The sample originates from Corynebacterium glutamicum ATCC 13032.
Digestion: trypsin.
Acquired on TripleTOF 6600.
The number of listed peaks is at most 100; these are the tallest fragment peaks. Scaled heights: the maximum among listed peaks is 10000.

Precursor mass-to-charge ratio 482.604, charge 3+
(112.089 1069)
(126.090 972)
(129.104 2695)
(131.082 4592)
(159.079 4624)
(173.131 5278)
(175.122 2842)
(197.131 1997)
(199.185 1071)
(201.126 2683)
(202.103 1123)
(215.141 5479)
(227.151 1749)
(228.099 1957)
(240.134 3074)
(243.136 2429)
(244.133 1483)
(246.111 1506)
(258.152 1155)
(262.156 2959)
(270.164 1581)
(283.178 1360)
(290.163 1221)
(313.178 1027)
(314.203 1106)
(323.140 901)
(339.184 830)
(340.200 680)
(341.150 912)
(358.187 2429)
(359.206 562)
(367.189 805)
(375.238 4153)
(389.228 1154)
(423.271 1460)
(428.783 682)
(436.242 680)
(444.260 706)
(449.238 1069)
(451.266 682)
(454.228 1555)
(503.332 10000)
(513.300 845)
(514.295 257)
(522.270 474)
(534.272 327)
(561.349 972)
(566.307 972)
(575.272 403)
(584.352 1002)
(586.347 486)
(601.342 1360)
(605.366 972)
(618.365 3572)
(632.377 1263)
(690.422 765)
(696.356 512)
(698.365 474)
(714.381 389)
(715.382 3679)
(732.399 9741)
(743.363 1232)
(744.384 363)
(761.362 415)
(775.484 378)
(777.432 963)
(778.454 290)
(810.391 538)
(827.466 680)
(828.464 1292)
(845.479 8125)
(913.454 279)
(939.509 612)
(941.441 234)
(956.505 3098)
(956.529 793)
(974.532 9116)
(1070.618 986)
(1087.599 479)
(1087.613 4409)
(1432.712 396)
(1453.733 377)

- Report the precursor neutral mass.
  Multiplying (m/z − 1.00728) by 3 gives a neutral mass of 1444.790 Da.

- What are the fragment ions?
    175.12 y1
  262.16 y2
  375.24 y3
  503.33 y4
  618.37 y5
  732.40 y6
  845.48 y7
  974.53 y8
  1087.61 y9
  159.08 b2
  246.11 b3
  601.34 y5-NH3
  714.38 y6-H2O
  715.38 y6-NH3
  358.19 y6-NH3²⁺
  827.47 y7-H2O
  828.46 y7-NH3
  956.51 y8-H2O
  228.10 b3-H2O
  131.08 a2
  173.13 internal SL-CO
  201.13 internal SL
  215.14 internal LE-CO
  243.14 internal LE
  112.09 imm(R-NH3)

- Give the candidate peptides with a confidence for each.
  TGSLLEINDKISR
Probability: 0.99

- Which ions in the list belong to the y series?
  y1, y2, y3, y4, y5, y6, y7, y8 and y9.

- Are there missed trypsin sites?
  The peptide has 1, after K10.

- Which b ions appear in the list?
  b2 and b3.